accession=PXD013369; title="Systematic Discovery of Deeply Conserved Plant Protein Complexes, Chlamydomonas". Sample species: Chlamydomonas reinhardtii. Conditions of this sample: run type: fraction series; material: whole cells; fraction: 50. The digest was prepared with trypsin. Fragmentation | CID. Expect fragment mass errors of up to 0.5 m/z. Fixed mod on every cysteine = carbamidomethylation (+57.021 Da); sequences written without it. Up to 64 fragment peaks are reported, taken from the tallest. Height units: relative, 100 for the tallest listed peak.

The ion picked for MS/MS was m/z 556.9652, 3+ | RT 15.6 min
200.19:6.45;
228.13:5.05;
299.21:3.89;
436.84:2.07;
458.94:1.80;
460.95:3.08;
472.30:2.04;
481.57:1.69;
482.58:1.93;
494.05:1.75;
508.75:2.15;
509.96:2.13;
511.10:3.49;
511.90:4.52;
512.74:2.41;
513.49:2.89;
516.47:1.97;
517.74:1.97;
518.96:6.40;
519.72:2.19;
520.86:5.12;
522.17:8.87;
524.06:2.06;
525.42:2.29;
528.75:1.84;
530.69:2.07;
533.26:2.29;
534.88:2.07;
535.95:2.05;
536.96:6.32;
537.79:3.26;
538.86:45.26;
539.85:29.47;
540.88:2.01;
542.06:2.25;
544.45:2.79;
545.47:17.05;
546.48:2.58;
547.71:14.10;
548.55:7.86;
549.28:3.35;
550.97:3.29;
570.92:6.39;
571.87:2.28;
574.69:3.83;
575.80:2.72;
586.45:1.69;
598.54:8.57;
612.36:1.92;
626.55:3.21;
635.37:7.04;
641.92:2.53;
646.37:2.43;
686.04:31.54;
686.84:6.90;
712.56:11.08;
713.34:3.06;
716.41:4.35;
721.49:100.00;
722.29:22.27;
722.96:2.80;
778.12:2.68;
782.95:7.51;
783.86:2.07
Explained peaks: 522.17 is y9^2+; 686.04 is y12^2+ +TEP; 721.49 is y13^2+ +A; 228.13 is b2 +NL; 299.21 is b3 +A; 598.54 is b11^2+; 712.56 is y13-H2O^2+
Shortlist:
1. NLATEPEKPKSPTEK, probability 0.99
Modifications: none; Formula: C72H121N19O26; Precursor error: +0.5 ppm; Matched intensity: 36%; Bond coverage: 4 of 14; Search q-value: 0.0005